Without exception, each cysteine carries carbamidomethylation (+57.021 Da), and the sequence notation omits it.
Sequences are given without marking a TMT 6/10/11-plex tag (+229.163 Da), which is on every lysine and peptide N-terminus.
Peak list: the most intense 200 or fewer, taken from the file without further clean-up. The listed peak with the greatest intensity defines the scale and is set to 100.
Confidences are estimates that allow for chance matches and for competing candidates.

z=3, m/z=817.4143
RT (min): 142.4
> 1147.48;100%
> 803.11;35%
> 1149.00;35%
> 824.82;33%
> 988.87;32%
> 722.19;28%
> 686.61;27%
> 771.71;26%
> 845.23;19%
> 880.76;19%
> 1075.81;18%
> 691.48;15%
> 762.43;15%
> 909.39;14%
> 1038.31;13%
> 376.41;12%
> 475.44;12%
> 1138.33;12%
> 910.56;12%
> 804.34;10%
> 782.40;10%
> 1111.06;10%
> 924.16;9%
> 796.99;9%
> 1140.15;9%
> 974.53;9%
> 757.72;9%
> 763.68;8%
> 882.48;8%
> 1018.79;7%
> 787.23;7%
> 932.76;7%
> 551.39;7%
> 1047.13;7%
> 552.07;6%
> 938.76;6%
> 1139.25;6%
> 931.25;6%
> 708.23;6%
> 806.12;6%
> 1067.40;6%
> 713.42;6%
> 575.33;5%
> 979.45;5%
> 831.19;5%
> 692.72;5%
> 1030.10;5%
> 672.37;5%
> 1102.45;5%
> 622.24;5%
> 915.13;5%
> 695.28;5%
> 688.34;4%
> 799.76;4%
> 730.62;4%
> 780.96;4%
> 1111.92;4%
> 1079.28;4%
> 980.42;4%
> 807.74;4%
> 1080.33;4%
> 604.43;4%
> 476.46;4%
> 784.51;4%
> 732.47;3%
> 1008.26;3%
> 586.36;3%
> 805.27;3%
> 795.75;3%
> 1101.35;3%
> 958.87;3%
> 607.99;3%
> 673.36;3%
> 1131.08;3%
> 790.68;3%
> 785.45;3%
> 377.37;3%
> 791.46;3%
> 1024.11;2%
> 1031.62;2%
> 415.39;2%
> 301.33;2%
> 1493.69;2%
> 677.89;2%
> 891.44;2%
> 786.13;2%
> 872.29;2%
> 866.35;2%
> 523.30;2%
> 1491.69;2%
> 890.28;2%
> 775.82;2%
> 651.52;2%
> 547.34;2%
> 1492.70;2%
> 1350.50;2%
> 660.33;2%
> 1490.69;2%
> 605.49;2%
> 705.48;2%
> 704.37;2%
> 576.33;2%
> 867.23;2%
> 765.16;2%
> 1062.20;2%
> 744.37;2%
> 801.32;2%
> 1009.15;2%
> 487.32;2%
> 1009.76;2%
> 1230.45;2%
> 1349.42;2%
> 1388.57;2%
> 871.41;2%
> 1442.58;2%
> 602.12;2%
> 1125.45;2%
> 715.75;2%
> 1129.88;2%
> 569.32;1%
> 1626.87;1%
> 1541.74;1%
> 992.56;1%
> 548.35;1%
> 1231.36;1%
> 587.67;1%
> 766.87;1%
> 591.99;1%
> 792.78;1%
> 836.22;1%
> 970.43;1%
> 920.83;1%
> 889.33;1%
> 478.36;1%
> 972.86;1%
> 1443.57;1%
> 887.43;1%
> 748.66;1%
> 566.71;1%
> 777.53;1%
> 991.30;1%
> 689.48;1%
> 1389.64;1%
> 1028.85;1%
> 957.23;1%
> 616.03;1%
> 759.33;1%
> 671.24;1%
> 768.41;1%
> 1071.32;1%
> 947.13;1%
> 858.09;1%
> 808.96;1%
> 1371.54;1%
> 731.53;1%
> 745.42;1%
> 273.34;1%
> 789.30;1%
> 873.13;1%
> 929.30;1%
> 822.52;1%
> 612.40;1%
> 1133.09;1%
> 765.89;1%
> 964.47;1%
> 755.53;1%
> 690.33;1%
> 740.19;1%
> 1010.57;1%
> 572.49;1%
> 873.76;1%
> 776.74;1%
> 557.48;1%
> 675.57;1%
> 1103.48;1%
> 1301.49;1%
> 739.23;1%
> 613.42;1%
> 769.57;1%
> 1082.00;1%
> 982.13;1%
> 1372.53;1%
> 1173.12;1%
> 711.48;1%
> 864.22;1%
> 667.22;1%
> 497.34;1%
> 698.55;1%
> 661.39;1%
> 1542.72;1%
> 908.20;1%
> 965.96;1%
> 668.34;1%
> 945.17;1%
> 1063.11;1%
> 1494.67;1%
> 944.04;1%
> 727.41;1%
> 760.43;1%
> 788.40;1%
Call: ANCIDSTASAEAVFASEVK + a sodium ion in place of a proton (+21.982 Da) (site open)
ID confidence: very likely, 90%
Lower-ranked matches: none
Protein match: rRNA 2'-O-methyltransferase fibrillarin (FBL, P22087)
Organism: Homo sapiens
Observed mass: 2449.221 Da
Ions assigned:
mz,ion
301.33,b1
376.41,y1
377.37,y1 M+1
415.39,b2
475.44,y2
476.46,y2 M+1
586.36,y3-H2O
604.43,y3
605.49,y3 M+1
686.61,b11^2+ or y11-NH3^2+
688.34,b4
689.48,b4 M+1
691.48,y4
722.19,b12^2+ or y12-NH3^2+
730.62,y12^2+
762.43,y5
771.71,b13^2+
780.96,y13^2+
803.11,b5
824.82,y14^2+
845.23,b14^2+
880.76,b15^2+
891.44,y6-H2O
909.39,y6
924.16,b16^2+
938.76,y16^2+
974.53,b7-NH3
988.87,b17^2+
1018.79,y17^2+
1038.31,b18^2+
1075.81,y18^2+

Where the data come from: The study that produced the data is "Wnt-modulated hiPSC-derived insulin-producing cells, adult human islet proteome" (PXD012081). The sample under study is from Homo sapiens. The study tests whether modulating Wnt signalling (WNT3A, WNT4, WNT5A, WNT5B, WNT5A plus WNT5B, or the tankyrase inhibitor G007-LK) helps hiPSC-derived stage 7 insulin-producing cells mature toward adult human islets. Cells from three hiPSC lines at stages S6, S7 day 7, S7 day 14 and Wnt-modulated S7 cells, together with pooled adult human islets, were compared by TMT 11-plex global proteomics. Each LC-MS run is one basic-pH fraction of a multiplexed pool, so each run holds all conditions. Sample conditions: run type: fraction series; material: hiPSC-derived pancreatic endocrine cells and adult pancreatic islets (mixed in TMT pool); extract: basic pH reversed-phase peptide fraction. For digestion, trypsin was used. How were the spectra acquired? On Orbitrap Fusion, using CID. Fragment tolerance: 0.5 m/z.